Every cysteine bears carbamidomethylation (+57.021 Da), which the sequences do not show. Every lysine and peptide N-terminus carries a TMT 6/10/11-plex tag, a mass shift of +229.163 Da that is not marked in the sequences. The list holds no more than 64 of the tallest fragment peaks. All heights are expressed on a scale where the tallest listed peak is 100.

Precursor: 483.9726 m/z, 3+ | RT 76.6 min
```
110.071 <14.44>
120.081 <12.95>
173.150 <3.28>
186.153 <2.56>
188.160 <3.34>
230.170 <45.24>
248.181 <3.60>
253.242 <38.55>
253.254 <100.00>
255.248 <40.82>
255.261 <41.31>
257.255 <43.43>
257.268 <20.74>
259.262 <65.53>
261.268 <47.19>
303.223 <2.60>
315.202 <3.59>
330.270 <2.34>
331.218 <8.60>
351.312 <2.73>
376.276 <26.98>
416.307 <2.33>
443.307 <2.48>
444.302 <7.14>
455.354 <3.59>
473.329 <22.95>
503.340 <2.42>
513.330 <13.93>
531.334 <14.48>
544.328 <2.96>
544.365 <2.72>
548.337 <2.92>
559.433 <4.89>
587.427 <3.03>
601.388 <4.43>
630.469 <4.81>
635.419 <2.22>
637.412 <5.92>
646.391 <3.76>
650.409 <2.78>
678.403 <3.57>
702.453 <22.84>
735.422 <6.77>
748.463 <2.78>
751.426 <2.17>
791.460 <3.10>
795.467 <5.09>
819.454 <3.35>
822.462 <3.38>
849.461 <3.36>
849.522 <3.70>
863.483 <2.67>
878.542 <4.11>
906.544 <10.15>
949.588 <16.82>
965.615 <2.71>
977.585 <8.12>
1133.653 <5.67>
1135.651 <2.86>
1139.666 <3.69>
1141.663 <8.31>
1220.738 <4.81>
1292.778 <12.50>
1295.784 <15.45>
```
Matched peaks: 376.28 (y(1)); 473.33 (y(2)); 544.37 (y(3)); 601.39 (y(4)); 748.46 (y(5)); 863.48 (y(6)); 587.43 (b(1)); 702.45 (b(2)); 849.52 (b(3)); 906.54 (b(4)); 977.59 (b(5)); 559.43 (a(1)); 949.59 (a(5)); 120.08 (imm(F)); 230.17 (intact tag)
Suggested sequence: KDFGAPK (confidence 99%)
Calculated monoisotopic mass: 1448.8960 Da; Matched intensity: 24%; Neutral mass: 1448.896 Da; Order not shown by the fragments: none

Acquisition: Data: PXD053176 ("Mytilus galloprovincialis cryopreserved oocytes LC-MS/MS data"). The sample material stems from Mytilus galloprovincialis. Sample details: material: oocytes; multiplexed conditions: seawater control, DMSO 1.5 M, ethylene glycol 1.5 M, each cryoprotectant with flash freezing or monitored slow freezing; fraction: 6. Peptides were produced with trypsin as the protease. Mass spectrometer: LTQ Orbitrap Elite.